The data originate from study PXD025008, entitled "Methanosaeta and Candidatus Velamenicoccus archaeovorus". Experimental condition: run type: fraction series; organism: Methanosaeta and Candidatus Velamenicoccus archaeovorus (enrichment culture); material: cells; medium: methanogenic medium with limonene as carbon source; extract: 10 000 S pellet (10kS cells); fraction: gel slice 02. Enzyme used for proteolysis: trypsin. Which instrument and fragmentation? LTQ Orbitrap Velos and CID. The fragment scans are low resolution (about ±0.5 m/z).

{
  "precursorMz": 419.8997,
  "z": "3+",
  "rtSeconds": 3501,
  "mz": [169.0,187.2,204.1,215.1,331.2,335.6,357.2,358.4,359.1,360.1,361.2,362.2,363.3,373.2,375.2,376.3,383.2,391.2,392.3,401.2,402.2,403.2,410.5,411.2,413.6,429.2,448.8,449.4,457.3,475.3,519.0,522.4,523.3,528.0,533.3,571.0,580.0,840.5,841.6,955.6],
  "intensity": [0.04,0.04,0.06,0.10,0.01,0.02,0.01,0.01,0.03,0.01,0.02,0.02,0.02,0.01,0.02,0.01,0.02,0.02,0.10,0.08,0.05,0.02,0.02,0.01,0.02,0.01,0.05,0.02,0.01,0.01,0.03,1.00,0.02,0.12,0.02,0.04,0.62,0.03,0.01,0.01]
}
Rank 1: VDFLLHLTDGK
Match confidence: 99%
Theoretical neutral mass: 1256.6765 Da
Explained intensity: 77%
Neutral mass: 1256.677 Da
Order taken from the database: L5-H6, L7-D9, G10-K11
Fragment annotation:
* 204.1 = y2
* 392.3 = y7++
* 448.8 = y8++
* 522.4 = y9++
* 580.0 = y10++
* 215.1 = b2
* 363.3 = b6++
* 528.0 = b9++
* 571.0 = y10-H2O++
* 519.0 = b9-H2O++